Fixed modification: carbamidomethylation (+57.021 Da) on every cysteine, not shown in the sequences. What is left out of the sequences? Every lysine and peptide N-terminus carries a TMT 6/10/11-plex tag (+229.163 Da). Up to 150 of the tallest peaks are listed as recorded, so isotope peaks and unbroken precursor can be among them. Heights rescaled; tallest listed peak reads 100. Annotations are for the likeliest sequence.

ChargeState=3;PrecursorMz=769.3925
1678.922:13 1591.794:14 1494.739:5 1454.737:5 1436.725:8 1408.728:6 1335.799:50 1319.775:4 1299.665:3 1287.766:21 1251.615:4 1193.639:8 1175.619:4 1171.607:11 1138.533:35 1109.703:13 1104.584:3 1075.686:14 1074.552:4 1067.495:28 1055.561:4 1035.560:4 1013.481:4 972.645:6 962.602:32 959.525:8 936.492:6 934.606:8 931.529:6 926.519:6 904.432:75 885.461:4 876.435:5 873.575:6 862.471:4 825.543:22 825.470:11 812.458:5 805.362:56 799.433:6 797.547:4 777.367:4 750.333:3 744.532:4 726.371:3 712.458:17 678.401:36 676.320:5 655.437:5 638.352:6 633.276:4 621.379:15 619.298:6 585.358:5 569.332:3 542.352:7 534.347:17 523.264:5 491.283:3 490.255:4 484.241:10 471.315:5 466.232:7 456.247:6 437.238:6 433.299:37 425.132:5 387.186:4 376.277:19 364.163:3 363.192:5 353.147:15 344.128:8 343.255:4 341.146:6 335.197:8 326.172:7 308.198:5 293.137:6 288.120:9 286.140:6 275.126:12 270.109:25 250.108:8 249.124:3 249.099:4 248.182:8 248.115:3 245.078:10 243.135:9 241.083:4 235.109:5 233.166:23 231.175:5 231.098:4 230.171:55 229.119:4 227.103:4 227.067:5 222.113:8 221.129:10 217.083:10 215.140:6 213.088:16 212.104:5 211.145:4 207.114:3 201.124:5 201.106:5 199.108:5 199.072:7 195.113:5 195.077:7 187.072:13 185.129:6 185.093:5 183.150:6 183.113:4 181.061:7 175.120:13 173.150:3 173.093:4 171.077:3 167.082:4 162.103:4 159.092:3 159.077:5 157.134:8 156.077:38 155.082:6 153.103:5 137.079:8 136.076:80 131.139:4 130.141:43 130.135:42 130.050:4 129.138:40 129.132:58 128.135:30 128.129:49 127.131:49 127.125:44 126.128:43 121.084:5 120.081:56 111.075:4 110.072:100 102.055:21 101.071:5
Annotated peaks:
102.055: E immonium
120.081: F immonium
121.084: F immonium iso1
126.128: reporter ion
127.125: reporter ion
127.131: reporter ion
128.129: reporter ion
128.135: reporter ion
129.132: reporter ion
129.138: reporter ion
130.135: reporter ion
130.141: reporter ion
131.139: reporter ion
136.076: Y immonium
137.079: Y immonium iso1
230.171: whole tag
231.175: whole tag iso1
286.140: int. GEV
376.277: y(1)
433.299: y(2)
490.255: b(2)
534.347: y(3)
619.298: b(3)
621.379: y(4)
676.320: b(4)
678.401: y(5)
777.367: a(5)
805.362: b(5)
825.470: y(6)
876.435: a(6)
904.432: b(6)
926.519: y(7)
1055.561: y(8)
1067.495: b(7)
1138.533: b(8)
1251.615: b(9)
Peptide: MEEGEVYAIETFGSTGK
Confidence: 99%
Modified residues: only the fixed ones; Chemical formula: C96[13C]8H162N20[15N]2O34S; Calculated monoisotopic mass: 2305.1554 Da; Precursor mass error: +0.1 ppm; Explained intensity: 51%; Bonds covered: 15 of 16; Protein match: Methionine aminopeptidase 2 (METAP2, P50579); Protein's organism: Homo sapiens; Observed mass: 2305.156 Da; Order taken from the database: M1-E2

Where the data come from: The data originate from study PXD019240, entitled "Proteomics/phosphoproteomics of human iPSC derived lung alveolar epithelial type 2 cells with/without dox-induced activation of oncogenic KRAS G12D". Species: Homo sapiens. Sample conditions: strain: iPSC line with NKX2-1 GFP and SFTPC tdTomato reporters; material: iPSC-derived alveolar epithelial type 2 cells; genotype: doxycycline-inducible KRAS G12D in AAVS1; extract: whole proteome; tmt mix: doxycycline vs vehicle. The proteins were cleaved with trypsin. Instrument used: Q Exactive HF-X. These are deconvoluted peaks, so an ion of higher charge, the precursor included, can appear at its 1+ m/z.